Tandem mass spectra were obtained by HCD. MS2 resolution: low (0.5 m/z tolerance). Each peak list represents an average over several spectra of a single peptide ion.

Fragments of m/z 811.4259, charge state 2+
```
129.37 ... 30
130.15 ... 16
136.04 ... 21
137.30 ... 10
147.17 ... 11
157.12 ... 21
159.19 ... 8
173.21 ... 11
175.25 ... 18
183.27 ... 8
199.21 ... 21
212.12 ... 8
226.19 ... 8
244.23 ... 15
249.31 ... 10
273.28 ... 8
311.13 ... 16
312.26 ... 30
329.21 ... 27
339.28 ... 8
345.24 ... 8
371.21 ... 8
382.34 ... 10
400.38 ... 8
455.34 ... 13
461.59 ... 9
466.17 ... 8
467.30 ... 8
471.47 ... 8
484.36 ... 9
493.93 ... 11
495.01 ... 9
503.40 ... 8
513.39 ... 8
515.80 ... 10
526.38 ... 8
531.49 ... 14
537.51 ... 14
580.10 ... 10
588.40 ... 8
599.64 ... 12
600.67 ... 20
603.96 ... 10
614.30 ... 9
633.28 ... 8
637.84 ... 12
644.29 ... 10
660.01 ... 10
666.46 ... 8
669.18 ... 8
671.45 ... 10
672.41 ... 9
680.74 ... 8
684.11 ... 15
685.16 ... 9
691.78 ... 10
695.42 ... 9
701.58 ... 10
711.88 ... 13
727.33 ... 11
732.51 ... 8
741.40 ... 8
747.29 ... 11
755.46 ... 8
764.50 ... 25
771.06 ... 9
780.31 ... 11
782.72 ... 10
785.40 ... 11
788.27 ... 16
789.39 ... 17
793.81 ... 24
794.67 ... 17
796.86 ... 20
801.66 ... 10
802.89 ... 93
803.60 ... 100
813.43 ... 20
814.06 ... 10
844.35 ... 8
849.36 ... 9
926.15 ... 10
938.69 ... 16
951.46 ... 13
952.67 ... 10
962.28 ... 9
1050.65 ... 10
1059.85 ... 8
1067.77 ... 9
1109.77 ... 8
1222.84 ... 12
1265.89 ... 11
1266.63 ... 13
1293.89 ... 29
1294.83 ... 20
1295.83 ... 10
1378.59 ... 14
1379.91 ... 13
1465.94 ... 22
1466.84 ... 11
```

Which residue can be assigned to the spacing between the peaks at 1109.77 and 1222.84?
The gap equals 113.07 and corresponds to leucine or isoleucine (L/I), which has a residue mass of 113.08.

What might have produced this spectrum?
1) RSWAAVYSTSLAPGR	99%

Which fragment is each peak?
mz,ion
802.89,parent-H2O^2
129.37,a1
312.26,y3-NH3
1293.89,b12
329.21,y3
1465.94,y14
136.04,Y immonium
1294.83,b12 iso1
175.25,y1
244.23,b2
951.46,y9
1222.84,b11
1466.84,y14 iso1
1050.65,y10
382.34,y4-H2O
671.45,b6
701.58,y7
484.36,b4-NH3
513.39,y5
400.38,y4
1109.77,b10
226.19,b2-H2O
159.19,W immonium